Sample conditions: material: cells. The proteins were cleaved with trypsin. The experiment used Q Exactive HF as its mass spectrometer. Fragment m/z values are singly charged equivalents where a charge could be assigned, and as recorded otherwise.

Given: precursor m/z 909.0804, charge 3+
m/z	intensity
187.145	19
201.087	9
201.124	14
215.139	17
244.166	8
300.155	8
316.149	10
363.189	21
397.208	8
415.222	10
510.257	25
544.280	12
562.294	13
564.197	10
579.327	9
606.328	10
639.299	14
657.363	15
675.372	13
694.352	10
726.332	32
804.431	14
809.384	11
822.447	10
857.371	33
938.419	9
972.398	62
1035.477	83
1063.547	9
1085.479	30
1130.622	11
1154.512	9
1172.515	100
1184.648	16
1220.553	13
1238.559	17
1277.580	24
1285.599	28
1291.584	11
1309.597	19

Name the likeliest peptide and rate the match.
TLAEFLFGDEDAMISLDMSEFSEK
Confidence: firm, 99%

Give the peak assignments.
363.189,y3
510.257,y4
639.299,y5
726.332,y6
857.371,y7
972.398,y8
1085.479,y9
1172.515,y10
1285.599,y11
215.139,b2
415.222,b4
562.294,b5
675.372,b6
822.447,b7
1238.559,b11
1309.597,b12
1154.512,y10-18
397.208,b4-18
544.280,b5-18
657.363,b6-18
804.431,b7-18
1291.584,b12-18
187.145,a2
201.087,AE internal
201.124,IS internal
316.149,SLD internal

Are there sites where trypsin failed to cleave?
No site was missed.

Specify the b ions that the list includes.
b2, b4, b5, b6, b7, b11 and b12.

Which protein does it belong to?
ATP-dependent Clp protease ATP-binding subunit ClpC1 (clpC4, A0ABY3Z1N9), residues 561 to 584.